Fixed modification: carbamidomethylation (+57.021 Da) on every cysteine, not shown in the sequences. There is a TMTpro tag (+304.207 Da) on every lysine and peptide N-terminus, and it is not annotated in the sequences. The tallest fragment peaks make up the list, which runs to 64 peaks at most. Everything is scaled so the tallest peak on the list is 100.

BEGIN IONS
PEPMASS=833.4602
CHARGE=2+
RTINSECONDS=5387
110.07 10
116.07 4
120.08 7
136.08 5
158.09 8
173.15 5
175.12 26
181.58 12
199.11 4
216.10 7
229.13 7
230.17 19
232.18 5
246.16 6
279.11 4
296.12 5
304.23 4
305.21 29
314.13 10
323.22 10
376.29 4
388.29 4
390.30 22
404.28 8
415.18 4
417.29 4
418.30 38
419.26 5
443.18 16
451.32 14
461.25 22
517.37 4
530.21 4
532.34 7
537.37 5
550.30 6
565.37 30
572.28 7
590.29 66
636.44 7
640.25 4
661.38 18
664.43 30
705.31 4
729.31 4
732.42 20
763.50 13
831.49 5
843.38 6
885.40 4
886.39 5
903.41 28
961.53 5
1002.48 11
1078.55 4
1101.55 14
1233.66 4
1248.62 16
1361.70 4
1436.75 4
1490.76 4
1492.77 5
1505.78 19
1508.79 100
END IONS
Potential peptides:
* LFVVPTDESQAR [99%]
PTMs: only the fixed ones
Theoretical neutral mass: 1664.9058 Da
Precursor error: +0.0 ppm
Matched intensity: 57%
Cleavages seen: 9 of 11
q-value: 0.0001
Protein: 5'-3' exonuclease PLD3 (Pld3, O35405)
Taxon: Mus musculus
Neutral mass: 1664.906 Da
Explained peaks: y1 = 175.12 | y2 = 246.16 | y4 = 461.25 | y5 = 590.29 | y6 = 705.31 | y8 = 903.41 | y9 = 1002.48 | y10 = 1101.55 | y11 = 1248.62 | b1 = 418.30 | b2 = 565.37 | b3 = 664.43 | b4 = 763.50 | y1-NH3 = 158.09 | y2-NH3 = 229.13 | y5-H2O = 572.28 | y8-H2O = 885.40 | y8-NH3 = 886.39 | a1 = 390.30 | a2 = 537.37 | a3 = 636.44 | int. PT = 199.11 | int. SQ = 216.10 | int. PTD-H2O = 296.12 | int. PTD = 314.13 | int. PTDE = 443.18 | int. PTDES = 530.21 | immonium F = 120.08 | cleaved tag = 305.21

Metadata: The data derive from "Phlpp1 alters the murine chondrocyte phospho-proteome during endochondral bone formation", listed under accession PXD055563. The sample comes from Mus musculus. Sample conditions: material: chondrocytes; extract: total protein (unenriched); fraction: 12. Digestion: trypsin. Analysis was carried out on Orbitrap Fusion Lumos.